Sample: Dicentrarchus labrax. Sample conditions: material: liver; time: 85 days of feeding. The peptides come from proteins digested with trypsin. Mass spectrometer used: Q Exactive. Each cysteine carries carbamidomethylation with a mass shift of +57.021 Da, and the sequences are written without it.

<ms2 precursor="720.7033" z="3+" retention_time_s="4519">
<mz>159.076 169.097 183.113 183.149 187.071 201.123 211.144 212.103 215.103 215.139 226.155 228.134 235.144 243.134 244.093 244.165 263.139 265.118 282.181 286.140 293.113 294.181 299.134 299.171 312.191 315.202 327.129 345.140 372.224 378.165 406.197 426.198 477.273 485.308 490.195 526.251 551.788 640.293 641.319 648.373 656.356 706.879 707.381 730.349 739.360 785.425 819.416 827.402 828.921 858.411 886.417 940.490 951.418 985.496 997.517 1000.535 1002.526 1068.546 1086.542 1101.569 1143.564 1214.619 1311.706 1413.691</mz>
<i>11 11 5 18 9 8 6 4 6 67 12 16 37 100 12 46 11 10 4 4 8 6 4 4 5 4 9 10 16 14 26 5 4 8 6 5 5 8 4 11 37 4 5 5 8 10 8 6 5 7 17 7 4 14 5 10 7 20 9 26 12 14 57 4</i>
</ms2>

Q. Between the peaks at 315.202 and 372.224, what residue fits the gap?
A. The separation is 57.022, consistent with glycine (G) at residue mass 57.021.

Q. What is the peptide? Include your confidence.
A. IEYVDAGTPITNTHYIGAPK
Confidence: almost certain

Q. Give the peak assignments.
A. y2 +PK at 244.165, y3 +A at 315.202, y4 +G at 372.224, y5 +I at 485.308, y6 +Y at 648.373, y7 +H at 785.425, y10 +TNT at 1101.569, y12 +PI at 1311.706, y12^2 at 656.356, y13^2 +T at 706.879, b2 +IE at 243.134, b3 +Y at 406.197, y2-H2O at 226.155, y16-H2O^2 at 819.416, a2 at 215.139, int GT at 159.076, int AP at 169.097, int PI-CO at 183.149, int DA at 187.071, int PI at 211.144, int VD at 215.103, int YV-CO at 235.144, int DAG at 244.093, int YV at 263.139, int EY-CO at 265.118, int VDA at 286.140, int EY at 293.113, int TPI-H2O at 294.181, int TPI at 312.191, int DAGT at 345.140, int YVD at 378.165, y13^2+i at 707.381

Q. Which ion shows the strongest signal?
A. Ion: b2. m/z: 243.134. Corresponds to the first 2 residues (IE), charge 1+.